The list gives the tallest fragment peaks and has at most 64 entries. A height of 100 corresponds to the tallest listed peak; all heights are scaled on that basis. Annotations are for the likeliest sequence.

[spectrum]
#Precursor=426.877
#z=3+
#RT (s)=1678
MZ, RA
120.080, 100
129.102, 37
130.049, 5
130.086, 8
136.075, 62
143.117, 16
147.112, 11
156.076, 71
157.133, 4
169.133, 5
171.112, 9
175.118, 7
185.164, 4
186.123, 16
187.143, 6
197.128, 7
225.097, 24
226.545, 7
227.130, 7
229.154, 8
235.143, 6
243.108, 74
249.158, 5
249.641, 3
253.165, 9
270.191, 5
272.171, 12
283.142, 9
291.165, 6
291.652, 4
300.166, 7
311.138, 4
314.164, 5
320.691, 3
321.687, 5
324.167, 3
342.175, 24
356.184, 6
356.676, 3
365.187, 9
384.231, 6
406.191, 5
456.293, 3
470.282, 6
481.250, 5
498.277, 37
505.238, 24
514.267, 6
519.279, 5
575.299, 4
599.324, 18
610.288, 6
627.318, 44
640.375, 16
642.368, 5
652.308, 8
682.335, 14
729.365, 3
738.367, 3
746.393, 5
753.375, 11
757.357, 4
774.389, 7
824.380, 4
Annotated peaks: 120.080 -> immonium F; 136.075 -> immonium Y; 156.076 -> y1; 225.097 -> y2-H2O; 243.108 -> y2; 249.641 -> b4++; 253.165 -> b2-NH3; 270.191 -> b2; 283.142 -> FY-CO internal; 311.138 -> FY internal; 314.164 -> b5++; 324.167 -> y3-H2O; 342.175 -> y3; 384.231 -> b3; 470.282 -> a4; 481.250 -> b4-NH3; 498.277 -> b4; 505.238 -> y4; 599.324 -> a5; 610.288 -> b5-NH3; 627.318 -> b5; 652.308 -> y5; 746.393 -> a6; 757.357 -> b6-NH3; 774.389 -> b6
Putative peptide: IRNNEFYVSH - 0.99
Backbone bonds with an ion: 8 of 9 | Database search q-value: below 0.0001 | Protein's organism: Fervidobacterium pennivorans | Peptide ends: one end was not made by the enzyme | Order not shown by the fragments: I1-R2

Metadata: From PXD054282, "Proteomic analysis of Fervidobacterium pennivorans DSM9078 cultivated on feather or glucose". Source species: Fervidobacterium pennivorans DSM 9078. Recorded for this sample: strain: DSM 9078; genome: CP003260. Proteins were proteolysed with trypsin. The spectra were recorded on Orbitrap Exploris 480.